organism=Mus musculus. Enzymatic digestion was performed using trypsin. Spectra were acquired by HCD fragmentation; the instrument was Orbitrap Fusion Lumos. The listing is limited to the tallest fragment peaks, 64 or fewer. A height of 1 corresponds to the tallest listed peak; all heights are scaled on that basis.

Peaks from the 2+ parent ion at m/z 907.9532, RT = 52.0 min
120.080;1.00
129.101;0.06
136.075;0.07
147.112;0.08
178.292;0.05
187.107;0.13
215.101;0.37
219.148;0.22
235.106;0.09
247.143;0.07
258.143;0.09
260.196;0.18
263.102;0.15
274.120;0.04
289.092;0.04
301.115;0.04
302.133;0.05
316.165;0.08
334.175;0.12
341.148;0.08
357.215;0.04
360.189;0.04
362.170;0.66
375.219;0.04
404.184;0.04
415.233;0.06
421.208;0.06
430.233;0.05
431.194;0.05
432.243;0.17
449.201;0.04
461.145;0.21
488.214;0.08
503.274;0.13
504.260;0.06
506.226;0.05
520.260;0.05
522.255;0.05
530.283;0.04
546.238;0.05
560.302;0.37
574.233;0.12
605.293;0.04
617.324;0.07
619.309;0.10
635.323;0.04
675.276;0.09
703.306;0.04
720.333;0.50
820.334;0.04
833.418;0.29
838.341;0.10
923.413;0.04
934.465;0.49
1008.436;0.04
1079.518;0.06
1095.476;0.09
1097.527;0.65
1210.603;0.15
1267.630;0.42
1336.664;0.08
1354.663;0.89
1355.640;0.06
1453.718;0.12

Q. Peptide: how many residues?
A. Peptide length = 17 residues.

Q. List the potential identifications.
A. VDFVSGLYTLC[Carbamidomethyl]GAGDIK (high, 99%)

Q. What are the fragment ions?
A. 147.112 = y1 | 260.196 = y2 | 375.219 = y3 | 432.243 = y4 | 503.274 = y5 | 560.302 = y6 | 720.333 = y7 | 833.418 = y8 | 934.465 = y9 | 1097.527 = y10 | 1210.603 = y11 | 1267.630 = y12 | 1354.663 = y13 | 1453.718 = y14 | 215.101 = b2 | 362.170 = b3 | 605.293 = b6 | 129.101 = y1-H2O | 357.215 = y3-H2O | 703.306 = y7-NH3 | 1079.518 = y10-H2O | 1336.664 = y13-H2O | 187.107 = a2 | 334.175 = a3 | 219.148 = int. FV-CO | 235.106 = int. DF-CO | 247.143 = int. FV | 258.143 = int. SGL | 263.102 = int. DF | 274.120 = int. LC[Carbamidomethyl] | 301.115 = int. GAGD | 421.208 = int. SGLY | 449.201 = int. DFVS | 120.080 = F immonium | 136.075 = Y immonium

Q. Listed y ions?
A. y1, y2, y3, y4, y5, y6, y7, y8, y9, y10, y11, y12, y13 and y14.

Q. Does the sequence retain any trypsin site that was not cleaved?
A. Missed cleavages: none.